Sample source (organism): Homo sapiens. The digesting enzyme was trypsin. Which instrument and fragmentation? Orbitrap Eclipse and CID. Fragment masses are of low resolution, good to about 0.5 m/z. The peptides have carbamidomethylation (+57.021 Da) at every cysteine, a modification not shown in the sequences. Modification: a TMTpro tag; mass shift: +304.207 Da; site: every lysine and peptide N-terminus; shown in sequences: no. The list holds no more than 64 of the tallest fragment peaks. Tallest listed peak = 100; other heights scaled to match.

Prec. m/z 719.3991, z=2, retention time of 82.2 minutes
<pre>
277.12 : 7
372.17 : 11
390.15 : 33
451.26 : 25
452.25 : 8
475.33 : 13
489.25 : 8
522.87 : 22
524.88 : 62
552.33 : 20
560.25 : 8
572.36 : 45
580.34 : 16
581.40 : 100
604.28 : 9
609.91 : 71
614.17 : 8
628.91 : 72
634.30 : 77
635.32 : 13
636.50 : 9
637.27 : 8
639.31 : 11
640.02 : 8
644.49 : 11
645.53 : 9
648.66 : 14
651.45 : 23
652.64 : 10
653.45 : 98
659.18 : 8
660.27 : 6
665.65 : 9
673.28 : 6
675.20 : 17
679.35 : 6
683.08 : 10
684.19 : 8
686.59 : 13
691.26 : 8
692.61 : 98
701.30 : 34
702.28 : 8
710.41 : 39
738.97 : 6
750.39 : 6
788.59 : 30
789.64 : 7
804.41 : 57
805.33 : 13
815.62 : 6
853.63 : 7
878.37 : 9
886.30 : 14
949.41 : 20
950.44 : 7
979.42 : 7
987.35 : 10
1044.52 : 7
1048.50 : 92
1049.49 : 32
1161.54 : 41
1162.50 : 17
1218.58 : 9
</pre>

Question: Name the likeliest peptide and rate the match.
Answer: ESIPFAVIGSN (prob. 99%)

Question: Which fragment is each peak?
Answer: y3 = 277.12, y4-18 = 372.17, y4 = 390.15, y5 = 489.25, y6 = 560.25, b3 = 634.30, b3 13C = 635.32, parent-18(2+) = 710.41, y8 = 804.41, y8 13C = 805.33, b5 = 878.37, b6 = 949.41, b6 13C = 950.44, b7 = 1048.50, b7 13C = 1049.49, b8 = 1161.54, b8 13C = 1162.50, b9 = 1218.58

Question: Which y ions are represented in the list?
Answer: y3, y4, y5, y6 and y8.

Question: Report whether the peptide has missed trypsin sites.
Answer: Zero missed sites.

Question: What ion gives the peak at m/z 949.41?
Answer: Assignment for m/z 949.41: b6, i.e. the first 6 residues (ESIPFA), charge 1+.

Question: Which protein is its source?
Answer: Septin-4 (SEPTIN4, O43236), residues 340 to 350.